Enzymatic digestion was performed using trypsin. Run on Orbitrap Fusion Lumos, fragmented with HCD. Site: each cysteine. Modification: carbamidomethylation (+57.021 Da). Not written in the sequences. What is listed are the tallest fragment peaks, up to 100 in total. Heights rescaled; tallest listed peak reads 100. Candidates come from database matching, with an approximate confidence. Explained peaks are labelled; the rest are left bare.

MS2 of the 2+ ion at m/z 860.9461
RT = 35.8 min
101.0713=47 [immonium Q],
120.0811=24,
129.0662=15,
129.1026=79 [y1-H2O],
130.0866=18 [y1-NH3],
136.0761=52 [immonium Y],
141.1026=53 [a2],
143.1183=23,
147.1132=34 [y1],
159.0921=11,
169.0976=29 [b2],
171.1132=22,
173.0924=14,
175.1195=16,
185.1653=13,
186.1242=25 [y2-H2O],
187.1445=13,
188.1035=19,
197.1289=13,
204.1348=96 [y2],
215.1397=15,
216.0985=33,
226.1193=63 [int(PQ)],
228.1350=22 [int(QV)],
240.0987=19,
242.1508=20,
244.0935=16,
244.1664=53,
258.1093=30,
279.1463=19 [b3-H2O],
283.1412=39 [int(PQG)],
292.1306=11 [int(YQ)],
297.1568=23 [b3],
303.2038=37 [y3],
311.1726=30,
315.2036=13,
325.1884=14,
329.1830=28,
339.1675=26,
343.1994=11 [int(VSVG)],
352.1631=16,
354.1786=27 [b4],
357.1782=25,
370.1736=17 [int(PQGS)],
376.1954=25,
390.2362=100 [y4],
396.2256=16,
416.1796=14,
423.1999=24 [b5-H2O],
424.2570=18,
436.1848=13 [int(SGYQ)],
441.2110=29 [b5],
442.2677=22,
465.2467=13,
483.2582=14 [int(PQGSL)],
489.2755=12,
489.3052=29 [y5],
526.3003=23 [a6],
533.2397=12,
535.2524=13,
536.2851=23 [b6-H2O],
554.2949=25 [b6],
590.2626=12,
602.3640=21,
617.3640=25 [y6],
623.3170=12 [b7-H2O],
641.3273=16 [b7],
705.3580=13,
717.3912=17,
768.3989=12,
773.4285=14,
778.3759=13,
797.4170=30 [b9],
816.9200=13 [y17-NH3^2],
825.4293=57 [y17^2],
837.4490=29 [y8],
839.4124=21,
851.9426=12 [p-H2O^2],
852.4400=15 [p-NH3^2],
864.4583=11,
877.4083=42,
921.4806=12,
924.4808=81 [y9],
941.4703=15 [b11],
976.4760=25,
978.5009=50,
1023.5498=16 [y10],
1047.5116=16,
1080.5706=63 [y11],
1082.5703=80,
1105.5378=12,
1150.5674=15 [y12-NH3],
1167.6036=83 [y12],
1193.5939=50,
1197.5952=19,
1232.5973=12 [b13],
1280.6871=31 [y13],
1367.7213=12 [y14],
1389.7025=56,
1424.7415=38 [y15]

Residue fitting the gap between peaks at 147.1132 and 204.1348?
For a gap of 57.0216, the match is glycine (G), with residue mass 57.0215.

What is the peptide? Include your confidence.
APQGSLSGVSGYQVSVGK
Conf.: high

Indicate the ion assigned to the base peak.
mz=390.2362; ion=y4; description=the last 4 residues (SVGK), charge 1+

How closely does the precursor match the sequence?
Computed m/z 860.9469, giving -0.9 ppm error.

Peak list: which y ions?
y1, y2, y3, y4, y5, y6, y8, y9, y10, y11, y12, y13, y14, y15 and y17.